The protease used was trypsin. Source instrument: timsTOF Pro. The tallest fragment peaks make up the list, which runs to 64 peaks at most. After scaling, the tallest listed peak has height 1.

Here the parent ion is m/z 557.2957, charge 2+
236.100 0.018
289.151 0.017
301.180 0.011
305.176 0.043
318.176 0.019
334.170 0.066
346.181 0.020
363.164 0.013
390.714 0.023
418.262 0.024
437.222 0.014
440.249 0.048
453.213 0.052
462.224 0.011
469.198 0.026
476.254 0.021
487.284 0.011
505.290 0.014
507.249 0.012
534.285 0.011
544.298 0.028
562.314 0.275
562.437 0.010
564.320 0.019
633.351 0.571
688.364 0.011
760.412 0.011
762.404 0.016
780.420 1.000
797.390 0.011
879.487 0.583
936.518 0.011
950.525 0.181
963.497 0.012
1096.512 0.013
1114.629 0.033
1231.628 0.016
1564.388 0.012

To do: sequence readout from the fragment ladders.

Precursor at m/z 557.2957 and 2+, hence neutral mass 1112.577 Da.

The y-ion series, read from the C-terminus, with a start of 19.018 (water plus a proton):
y ion 305.176: +286.158 = an unresolved gap
y ion 418.262: +113.086 = L/I
y ion 505.290: +87.028 = S
y ion 562.314: +57.024 = G
y ion 633.351: +71.037 = A
y ion 780.420: +147.069 = F
y ion 879.487: +99.067 = V
y ion 950.525: +71.038 = A
From the last y ion to the intact peptide (MH+): 163.06 = Y

Putting the steps together: YAVFAGSL[gap 286.158]. This is not a full sequence. Leu and Ile weigh the same, so both are written L.

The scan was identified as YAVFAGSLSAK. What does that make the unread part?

286.158: SAK, 286.164 by calculation
Peptide mass: 1112.587 Da (calculated).

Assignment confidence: almost certain, 99%
Peak labels: 305.176 y3, 418.262 y4, 505.290 y5, 562.314 y6, 633.351 y7, 780.420 y8, 390.714 y8(2+), 879.487 y9, 440.249 y9(2+), 950.525 y10, 334.170 b3, 487.284 y5-H2O, 544.298 y6-H2O, 762.404 y8-H2O, 318.176 int AVF, 363.164 int FAGS